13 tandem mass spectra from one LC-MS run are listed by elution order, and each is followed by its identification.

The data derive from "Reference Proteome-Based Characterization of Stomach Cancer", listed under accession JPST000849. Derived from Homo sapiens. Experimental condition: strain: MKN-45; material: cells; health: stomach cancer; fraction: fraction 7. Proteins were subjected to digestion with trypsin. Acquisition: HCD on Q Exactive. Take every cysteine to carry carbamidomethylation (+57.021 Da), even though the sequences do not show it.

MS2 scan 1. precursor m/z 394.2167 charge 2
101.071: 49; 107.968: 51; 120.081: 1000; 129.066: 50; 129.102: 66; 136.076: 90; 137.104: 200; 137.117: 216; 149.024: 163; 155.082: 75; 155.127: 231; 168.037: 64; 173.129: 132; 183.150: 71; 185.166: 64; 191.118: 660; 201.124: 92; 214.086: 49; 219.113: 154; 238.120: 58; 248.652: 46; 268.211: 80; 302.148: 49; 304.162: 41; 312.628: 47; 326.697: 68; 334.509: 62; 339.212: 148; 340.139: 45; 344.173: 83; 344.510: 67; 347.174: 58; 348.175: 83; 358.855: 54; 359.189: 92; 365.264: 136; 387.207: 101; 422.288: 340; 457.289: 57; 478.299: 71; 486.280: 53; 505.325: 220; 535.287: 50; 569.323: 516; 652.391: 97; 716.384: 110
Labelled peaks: 155.127 y1 | 268.211 y2 | 365.264 y3 | 422.288 y4 | 569.323 y5 | 716.384 y6 | 219.113 b2 | 137.117 y1-H2O | 505.325 y5-CH4SO | 652.391 y6-CH4SO | 302.148 b3-CH4SO | 191.118 a2 | 155.082 int. GP | 120.081 imm. F
Top candidate: AFM(+15.99)GPLK(+8.01)
Confidence in the match: 99%
Protein's organism: Homo sapiens

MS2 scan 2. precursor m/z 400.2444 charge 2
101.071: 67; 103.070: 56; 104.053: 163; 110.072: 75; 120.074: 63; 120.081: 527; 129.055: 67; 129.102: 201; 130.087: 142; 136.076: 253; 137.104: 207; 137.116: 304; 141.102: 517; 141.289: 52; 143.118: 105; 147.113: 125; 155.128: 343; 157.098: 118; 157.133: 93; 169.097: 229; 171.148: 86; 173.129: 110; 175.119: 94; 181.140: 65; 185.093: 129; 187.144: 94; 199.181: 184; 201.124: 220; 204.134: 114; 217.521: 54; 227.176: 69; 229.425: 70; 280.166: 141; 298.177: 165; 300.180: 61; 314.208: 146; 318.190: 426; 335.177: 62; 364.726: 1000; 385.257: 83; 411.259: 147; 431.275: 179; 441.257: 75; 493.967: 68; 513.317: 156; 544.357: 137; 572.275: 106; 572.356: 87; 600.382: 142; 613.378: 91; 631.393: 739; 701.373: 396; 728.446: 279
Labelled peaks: 155.128 y1 | 318.190 y2 | 431.275 y3 | 544.357 y4 | 631.393 y5 | 728.446 y6 | 364.726 y6++ | 169.097 b2 | 137.116 y1-H2O | 300.180 y2-H2O | 613.378 y5-H2O | 141.102 a2 | 157.098 int. PS-CO | 173.129 int. SL-CO | 185.093 int. PS | 199.181 int. LL-CO | 201.124 int. SL | 227.176 int. LL | 280.166 int. PSL-H2O | 298.177 int. PSL | 314.208 int. SLL | 411.259 int. PSLL | 136.076 imm. Y
Top candidate: APSLLYK(+8.01)
Confidence in the match: 99%
Protein's organism: Homo sapiens

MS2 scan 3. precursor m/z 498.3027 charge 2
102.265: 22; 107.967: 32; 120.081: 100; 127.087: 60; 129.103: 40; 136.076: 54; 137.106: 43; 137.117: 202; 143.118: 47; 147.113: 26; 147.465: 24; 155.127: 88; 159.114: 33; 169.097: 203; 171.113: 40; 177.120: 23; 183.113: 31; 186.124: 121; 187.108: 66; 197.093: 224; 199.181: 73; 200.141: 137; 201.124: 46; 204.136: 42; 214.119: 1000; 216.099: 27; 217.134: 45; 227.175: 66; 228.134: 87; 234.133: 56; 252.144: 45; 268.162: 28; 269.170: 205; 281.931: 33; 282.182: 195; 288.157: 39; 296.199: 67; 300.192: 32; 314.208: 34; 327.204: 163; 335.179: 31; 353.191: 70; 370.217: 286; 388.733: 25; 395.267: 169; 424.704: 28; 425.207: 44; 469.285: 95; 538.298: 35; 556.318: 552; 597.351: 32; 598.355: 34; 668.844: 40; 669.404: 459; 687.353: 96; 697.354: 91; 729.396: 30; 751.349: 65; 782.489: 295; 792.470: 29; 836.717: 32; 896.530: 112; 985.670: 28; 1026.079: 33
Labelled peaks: 155.127 y1 | 269.170 y2 | 370.217 y3 | 469.285 y4 | 556.318 y5 | 669.404 y6 | 782.489 y7 | 896.530 y8 | 214.119 b2 | 327.204 b3 | 137.117 y1-H2O | 252.144 y2-NH3 | 353.191 y3-NH3 | 197.093 b2-NH3 | 186.124 a2 | 159.114 int. SV-CO | 169.097 int. SV-H2O | 183.113 int. IS-H2O | 187.108 int. SV | 199.181 int. II-CO | 200.141 int. NI-CO | 201.124 int. IS | 216.099 int. TN | 227.175 int. II | 228.134 int. NI | 282.182 int. ISV-H2O | 288.157 int. SVT | 296.199 int. IIS-H2O | 300.192 int. ISV | 314.208 int. IIS
Top candidate: VNIISVTNK(+8.01)
Confidence in the match: 99%
Protein's organism: Homo sapiens

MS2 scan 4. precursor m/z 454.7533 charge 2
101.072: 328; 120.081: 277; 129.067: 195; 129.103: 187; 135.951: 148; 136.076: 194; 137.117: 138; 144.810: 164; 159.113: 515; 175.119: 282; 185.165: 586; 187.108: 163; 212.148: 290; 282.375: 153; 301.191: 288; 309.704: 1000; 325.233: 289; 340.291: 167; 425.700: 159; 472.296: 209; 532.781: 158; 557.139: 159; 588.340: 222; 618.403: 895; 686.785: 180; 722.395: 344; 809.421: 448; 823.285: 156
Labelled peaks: 212.148 y2 | 325.233 y3 | 472.296 y4 | 722.395 y6 | 809.421 y7 | 187.108 b2 | 137.117 y1-H2O | 159.113 a2 | 120.081 imm. F | 136.076 imm. Y
Top candidate: VSSYFLGK(+8.01)
Confidence in the match: 99%
Protein's organism: Homo sapiens

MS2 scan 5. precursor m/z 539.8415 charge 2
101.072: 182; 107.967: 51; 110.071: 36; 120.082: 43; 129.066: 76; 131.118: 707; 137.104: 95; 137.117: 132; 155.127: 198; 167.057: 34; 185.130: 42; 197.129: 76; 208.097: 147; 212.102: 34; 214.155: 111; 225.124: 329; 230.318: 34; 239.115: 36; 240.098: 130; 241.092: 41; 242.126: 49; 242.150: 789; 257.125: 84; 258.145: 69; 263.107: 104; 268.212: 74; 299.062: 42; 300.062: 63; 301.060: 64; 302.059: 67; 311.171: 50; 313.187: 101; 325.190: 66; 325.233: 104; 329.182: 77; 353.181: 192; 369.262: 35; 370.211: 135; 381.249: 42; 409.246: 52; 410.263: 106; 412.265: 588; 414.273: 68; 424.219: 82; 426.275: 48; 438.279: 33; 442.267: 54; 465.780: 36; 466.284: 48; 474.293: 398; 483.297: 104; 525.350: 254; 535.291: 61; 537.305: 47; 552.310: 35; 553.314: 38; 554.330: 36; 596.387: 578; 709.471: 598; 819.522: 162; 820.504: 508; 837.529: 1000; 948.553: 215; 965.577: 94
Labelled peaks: 155.127 y1 | 268.212 y2 | 325.233 y3 | 412.265 y4 | 525.350 y5 | 596.387 y6 | 709.471 y7 | 837.529 y8 | 242.150 b2 | 370.211 b3 | 483.297 b4 | 554.330 b5 | 137.117 y1-H2O | 819.522 y8-H2O | 820.504 y8-NH3 | 410.263 y8-H2O++ | 474.293 y9-H2O++ | 225.124 b2-NH3 | 353.181 b3-NH3 | 537.305 b5-NH3 | 214.155 a2 | 185.130 int. LA | 257.125 int. QQ | 258.145 int. ISG | 313.187 int. QLA | 329.182 int. AISG | 426.275 int. QLAI | 101.072 imm. Q
Top candidate: IQQLAISGLK(+8.01)
Confidence in the match: 99%

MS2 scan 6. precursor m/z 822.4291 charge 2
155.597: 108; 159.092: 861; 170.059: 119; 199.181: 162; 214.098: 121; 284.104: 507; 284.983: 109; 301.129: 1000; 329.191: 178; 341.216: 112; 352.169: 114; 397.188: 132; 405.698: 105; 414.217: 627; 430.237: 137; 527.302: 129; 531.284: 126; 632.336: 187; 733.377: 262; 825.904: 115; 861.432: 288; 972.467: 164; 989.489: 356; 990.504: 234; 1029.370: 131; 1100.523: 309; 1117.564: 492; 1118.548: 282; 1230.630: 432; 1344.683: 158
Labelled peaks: 329.191 y3 | 430.237 y4 | 531.284 y5 | 632.336 y6 | 733.377 y7 | 861.432 y8 | 989.489 y9 | 1117.564 y10 | 1230.630 y11 | 301.129 b2 | 414.217 b3 | 527.302 b4 | 972.467 y9-NH3 | 1100.523 y10-NH3 | 284.104 b2-NH3 | 397.188 b3-NH3 | 341.216 int. NLL | 159.092 imm. W
Top candidate: WNLLQQQTTTTSSK(+8.01)
Confidence in the match: 99%
Protein's organism: Homo sapiens

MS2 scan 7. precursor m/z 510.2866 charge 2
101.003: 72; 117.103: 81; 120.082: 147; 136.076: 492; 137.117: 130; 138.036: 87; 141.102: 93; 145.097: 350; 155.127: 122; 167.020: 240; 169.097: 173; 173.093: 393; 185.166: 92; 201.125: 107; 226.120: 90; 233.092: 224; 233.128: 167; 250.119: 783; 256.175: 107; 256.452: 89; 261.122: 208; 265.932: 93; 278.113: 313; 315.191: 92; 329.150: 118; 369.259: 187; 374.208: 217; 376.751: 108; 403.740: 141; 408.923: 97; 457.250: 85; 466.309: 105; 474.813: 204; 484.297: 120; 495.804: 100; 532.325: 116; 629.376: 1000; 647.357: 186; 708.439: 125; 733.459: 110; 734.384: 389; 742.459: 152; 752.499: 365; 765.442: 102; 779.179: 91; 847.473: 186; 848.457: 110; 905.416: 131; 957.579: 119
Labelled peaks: 155.127 y1 | 256.175 y2 | 369.259 y3 | 532.325 y4 | 629.376 y5 | 315.191 y5++ | 742.459 y6 | 278.113 b2 | 137.117 y1-H2O | 250.119 a2 | 374.208 int. YIP | 136.076 imm. Y
Top candidate: NYIPYLTK(+8.01)
Confidence in the match: 99%
Protein's organism: Homo sapiens

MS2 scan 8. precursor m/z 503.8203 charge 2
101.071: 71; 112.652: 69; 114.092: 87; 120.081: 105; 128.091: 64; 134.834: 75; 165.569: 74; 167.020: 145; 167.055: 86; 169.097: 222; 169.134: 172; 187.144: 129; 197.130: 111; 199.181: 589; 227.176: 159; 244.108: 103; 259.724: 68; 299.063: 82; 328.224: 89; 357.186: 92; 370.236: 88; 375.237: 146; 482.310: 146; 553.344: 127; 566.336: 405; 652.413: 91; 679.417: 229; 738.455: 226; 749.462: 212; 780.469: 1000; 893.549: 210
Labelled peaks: 566.336 y5 | 679.417 y6 | 780.469 y7 | 893.549 y8 | 227.176 b2 | 328.224 b3 | 199.181 a2 | 101.071 imm. Q
Top candidate: ILTLSQIGR(+6.02)
Confidence in the match: 98%
Protein's organism: Homo sapiens

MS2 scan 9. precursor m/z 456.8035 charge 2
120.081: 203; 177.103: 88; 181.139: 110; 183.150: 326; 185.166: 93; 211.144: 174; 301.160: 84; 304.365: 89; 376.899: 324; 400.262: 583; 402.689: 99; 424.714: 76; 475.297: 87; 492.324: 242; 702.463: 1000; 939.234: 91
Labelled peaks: 181.139 y1 | 492.324 y4 | 702.463 y6 | 400.262 y7++ | 211.144 b2 | 475.297 y4-NH3 | 183.150 a2
Top candidate: LPPLPTIR(+6.02)
Confidence in the match: 99%
Protein's organism: Homo sapiens

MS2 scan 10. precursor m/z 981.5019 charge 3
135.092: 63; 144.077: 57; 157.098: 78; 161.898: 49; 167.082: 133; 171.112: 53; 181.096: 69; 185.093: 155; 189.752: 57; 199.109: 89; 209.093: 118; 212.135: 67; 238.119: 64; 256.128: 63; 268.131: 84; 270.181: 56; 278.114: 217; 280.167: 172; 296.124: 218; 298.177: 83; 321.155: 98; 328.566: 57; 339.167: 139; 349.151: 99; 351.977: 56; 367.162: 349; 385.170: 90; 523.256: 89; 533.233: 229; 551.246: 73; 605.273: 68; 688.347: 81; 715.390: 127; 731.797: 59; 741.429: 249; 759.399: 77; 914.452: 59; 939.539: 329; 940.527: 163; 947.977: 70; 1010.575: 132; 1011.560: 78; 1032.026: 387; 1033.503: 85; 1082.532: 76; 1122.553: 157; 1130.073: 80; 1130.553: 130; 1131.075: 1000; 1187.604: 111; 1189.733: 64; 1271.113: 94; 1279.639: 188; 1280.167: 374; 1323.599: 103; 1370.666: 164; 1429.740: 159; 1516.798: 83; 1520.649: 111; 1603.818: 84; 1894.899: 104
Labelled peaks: 741.429 y7 | 939.539 y9 | 1010.575 y10 | 1429.740 y15 | 715.390 y15++ | 1516.798 y16 | 1603.818 y17 | 947.977 y19++ | 1032.026 y21++ | 1082.532 y22++ | 1131.075 y23++ | 1187.604 y24++ | 1279.639 y26++ | 385.170 b4 | 1122.553 y23-NH3++ | 209.093 b2-H2O | 296.124 b3-H2O | 367.162 b4-H2O | 551.246 b6-H2O | 199.109 a2 | 157.098 int. PS-CO | 167.082 int. PS-H2O | 185.093 int. PS | 238.119 int. PSA-H2O | 256.128 int. PSA | 280.167 int. PSI-H2O | 298.177 int. PSI
Top candidate: EPSAPSIPTPAYQSSPAGGHAPTPPTPAPR(+6.02)
Confidence in the match: 90%
Protein's organism: Homo sapiens

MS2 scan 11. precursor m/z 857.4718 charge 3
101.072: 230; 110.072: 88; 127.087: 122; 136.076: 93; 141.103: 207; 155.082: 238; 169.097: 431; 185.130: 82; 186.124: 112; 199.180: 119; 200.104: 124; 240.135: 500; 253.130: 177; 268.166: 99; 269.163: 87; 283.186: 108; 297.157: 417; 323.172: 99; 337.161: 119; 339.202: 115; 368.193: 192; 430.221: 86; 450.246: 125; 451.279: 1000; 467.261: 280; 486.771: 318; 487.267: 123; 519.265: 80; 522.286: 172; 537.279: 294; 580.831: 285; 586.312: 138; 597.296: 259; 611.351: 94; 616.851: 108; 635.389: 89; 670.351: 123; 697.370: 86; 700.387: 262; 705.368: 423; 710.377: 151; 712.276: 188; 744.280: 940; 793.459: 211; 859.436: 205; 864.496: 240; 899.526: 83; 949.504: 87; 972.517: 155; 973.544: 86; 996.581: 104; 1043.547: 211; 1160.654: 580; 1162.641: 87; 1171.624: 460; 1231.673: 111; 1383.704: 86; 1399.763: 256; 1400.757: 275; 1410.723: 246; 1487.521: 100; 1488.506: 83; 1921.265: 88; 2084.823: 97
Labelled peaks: 283.186 y3 | 451.279 y5 | 635.389 y7 | 793.459 y9 | 864.496 y10 | 1160.654 y13 | 580.831 y13++ | 1231.673 y14 | 1399.763 y16 | 700.387 y16++ | 200.104 b2 | 337.161 b3 | 450.246 b4 | 537.279 b5 | 705.368 b7 | 859.436 b9 | 430.221 b9++ | 972.517 b10 | 486.771 b10++ | 1043.547 b11 | 522.286 b11++ | 1171.624 b12 | 586.312 b12++ | 670.351 b14++ | 1410.723 b15 | 519.265 b5-H2O | 697.370 b15-NH3++ | 127.087 int. PG-CO | 141.103 int. PA-CO | 155.082 int. PG | 169.097 int. PA | 240.135 int. PAA | 268.166 int. PGL | 297.157 int. AQP | 323.172 int. PAPG | 339.202 int. APGL | 368.193 int. AQPA | 467.261 int. PGLAQ | 101.072 imm. Q | 110.072 imm. H | 1400.757 y16 M+1
Top candidate: AQHLSPAPGLAQPAAPAQASAAIPAAGK(+8.01)
Confidence in the match: 99%
Protein's organism: Homo sapiens

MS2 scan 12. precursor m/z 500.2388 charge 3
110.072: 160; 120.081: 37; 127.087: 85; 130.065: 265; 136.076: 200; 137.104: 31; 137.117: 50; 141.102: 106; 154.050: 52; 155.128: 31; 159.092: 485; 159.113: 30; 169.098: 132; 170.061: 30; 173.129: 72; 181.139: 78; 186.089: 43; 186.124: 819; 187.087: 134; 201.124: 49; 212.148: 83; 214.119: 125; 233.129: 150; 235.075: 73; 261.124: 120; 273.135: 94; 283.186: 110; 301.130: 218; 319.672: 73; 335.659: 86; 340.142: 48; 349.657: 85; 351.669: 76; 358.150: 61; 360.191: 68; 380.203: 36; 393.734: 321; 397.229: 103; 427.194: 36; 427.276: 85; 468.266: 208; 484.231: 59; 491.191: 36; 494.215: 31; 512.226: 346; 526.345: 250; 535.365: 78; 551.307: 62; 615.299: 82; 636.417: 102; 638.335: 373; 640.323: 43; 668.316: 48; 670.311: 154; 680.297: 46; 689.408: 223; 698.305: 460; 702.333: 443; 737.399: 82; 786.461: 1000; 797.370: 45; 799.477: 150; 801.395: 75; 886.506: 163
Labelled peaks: 155.128 y1 | 212.148 y2 | 283.186 y3 | 397.229 y4 | 468.266 y5 | 615.299 y6 | 702.333 y7 | 351.669 y7++ | 801.395 y8 | 301.130 b2 | 358.150 b3 | 512.226 b5 | 698.305 b6 | 349.657 b6++ | 797.370 b7 | 137.117 y1-H2O | 380.203 y4-NH3 | 638.335 y7-CH4SO | 319.672 y7-CH4SO++ | 737.399 y8-CH4SO | 340.142 b3-H2O | 494.215 b5-H2O | 680.297 b6-H2O | 273.135 a2 | 484.231 a5 | 670.311 a6 | 110.072 imm. H | 136.076 imm. Y | 159.092 imm. W
Top candidate: HYGPGWVSM(+15.99)ANAGK(+8.01)
Confidence in the match: 99%
Protein's organism: Homo sapiens

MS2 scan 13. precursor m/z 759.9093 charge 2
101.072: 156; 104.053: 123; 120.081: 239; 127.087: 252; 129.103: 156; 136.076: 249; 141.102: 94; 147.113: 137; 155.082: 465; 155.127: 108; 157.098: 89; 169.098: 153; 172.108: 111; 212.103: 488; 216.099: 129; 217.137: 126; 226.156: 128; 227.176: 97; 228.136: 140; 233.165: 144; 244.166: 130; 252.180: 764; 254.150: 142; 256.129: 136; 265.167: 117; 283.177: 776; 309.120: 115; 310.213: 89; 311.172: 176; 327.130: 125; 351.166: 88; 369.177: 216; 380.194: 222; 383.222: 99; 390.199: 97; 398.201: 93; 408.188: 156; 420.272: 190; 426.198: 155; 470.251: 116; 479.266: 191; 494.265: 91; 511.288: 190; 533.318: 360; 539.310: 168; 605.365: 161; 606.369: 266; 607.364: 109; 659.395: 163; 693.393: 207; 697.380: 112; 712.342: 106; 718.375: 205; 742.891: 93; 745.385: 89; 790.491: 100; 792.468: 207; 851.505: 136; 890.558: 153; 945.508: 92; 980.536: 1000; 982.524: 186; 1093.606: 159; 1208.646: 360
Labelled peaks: 155.127 y1 | 252.180 y2 | 383.222 y3 | 470.251 y4 | 697.380 y6 | 980.536 y9 | 1208.646 y11 | 155.082 b2 | 212.103 b3 | 311.172 b4 | 426.198 b5 | 408.188 b5-H2O | 127.087 a2 | 283.177 a4 | 254.150 int. PGV | 369.177 int. PGVD | 511.288 int. PSVNL | 104.053 imm. M
Top candidate: GPGVDLPSVNLSMPK(+8.01)
Confidence in the match: 99%
Protein's organism: Homo sapiens